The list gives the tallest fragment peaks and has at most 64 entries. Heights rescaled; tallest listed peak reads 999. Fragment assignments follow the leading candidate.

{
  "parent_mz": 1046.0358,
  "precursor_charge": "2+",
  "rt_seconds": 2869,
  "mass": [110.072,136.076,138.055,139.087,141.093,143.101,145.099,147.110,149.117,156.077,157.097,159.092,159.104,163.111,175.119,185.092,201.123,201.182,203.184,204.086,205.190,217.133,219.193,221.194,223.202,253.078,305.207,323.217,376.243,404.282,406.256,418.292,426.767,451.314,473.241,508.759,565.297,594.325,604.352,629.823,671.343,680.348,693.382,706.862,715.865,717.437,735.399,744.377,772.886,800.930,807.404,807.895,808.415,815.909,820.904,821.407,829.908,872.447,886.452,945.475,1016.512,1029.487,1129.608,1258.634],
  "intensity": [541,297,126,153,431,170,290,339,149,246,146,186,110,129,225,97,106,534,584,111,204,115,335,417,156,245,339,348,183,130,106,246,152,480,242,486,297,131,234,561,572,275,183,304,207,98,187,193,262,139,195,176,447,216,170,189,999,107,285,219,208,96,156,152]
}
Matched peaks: b1 (406.256); b3 (594.325); b4 (693.382); b5 (808.415); b6 (945.475); b7 (1016.512); b8 (1129.608); b9 (1258.634); b9 2+ (629.823); b10 2+ (680.348); b11 2+ (715.865); b12 2+ (744.377); b13 2+ (772.886); b14 2+ (829.908); b15 2+ (886.452); b10-H2O 2+ (671.343); b11-H2O 2+ (706.862); b14-H2O 2+ (820.904); Imm-H (110.072); b14-H2O 2+ iso1 (821.407)
Assignment: (+304.21)-TGMVDHALETAGGNIIST
Posterior probability: 99%
Error: -2.4 ppm
Bonds covered: 14 of 17
From protein: SUN domain-containing protein (C7M84_017994, A0A3R7PZ44)
Protein positions: 74-91
Organism: Penaeus vannamei
Observed mass: 2090.057 Da
Stretches of unproven order: G2-M3, I16-T18

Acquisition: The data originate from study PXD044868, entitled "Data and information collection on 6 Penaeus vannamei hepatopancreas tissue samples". The sample material stems from Penaeus vannamei. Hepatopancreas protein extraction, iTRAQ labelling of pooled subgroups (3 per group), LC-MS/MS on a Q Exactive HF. Sample conditions: material: hepatopancreas; treatment: white spot syndrome virus infection; time: 12 h post infection. Proteolysis was carried out with trypsin. The instrument was Q Exactive HF.